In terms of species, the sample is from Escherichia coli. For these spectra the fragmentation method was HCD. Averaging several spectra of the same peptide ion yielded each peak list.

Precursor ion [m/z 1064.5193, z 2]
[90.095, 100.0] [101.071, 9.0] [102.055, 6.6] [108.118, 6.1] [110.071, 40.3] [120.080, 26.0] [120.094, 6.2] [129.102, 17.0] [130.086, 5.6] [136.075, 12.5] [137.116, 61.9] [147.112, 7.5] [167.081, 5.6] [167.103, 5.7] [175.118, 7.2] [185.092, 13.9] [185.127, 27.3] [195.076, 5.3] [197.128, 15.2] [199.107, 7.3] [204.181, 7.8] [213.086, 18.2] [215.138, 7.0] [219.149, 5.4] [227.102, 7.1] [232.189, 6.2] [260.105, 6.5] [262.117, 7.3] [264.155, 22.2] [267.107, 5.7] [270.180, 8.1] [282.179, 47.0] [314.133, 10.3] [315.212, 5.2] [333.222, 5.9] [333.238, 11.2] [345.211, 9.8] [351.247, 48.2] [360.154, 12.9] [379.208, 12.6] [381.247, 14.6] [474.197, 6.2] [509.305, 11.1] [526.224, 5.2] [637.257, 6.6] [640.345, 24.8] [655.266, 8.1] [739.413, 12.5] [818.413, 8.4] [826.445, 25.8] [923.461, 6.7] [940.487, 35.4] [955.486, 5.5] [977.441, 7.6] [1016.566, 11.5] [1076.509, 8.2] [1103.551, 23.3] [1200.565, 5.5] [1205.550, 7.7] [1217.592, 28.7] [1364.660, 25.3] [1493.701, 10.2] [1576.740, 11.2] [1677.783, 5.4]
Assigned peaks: Imm-Q 101.07, Imm-E 102.06, Imm-F 120.08, Imm-Y 136.08, y6-17 826.45
Top candidate: KLMT(cam)EFNYNSVM(cam)QVPR(cam) (speculative); alternatively KLM(cam)T(cam)EFNYNSVMQVPR(cam) (speculative)